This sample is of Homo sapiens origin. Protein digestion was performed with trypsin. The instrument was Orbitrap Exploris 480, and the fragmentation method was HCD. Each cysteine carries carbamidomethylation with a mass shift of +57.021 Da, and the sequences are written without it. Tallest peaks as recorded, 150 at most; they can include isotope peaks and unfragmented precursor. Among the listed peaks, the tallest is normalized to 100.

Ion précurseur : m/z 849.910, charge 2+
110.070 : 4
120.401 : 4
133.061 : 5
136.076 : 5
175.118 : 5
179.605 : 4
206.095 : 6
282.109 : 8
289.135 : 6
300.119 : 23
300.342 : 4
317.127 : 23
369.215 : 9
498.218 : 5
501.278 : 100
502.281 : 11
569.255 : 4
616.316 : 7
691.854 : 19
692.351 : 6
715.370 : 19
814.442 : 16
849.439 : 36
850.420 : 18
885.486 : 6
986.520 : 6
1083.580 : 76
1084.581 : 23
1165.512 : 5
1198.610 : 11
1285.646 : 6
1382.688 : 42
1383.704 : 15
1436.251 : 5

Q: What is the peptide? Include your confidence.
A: MGQPSDPTAVVDPQTR, 0.99

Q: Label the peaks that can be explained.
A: 175.118 (y1), 282.109 (internal PSD-H2O), 289.135 (a3), 300.119 (internal PSD), 317.127 (b3), 369.215 (internal PTAV), 498.218 (internal PSDPT), 501.278 (y4), 502.281 (y4 M+1), 569.255 (internal PSDPTA), 616.316 (y5), 691.854 (y13 2+), 692.351 (y13 2+ M+1), 715.370 (y6), 814.442 (y7), 885.486 (y8), 986.520 (y9), 1083.580 (y10), 1084.581 (y10 M+1), 1198.610 (y11), 1285.646 (y12), 1382.688 (y13)

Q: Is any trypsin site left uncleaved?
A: Missed cleavages: none.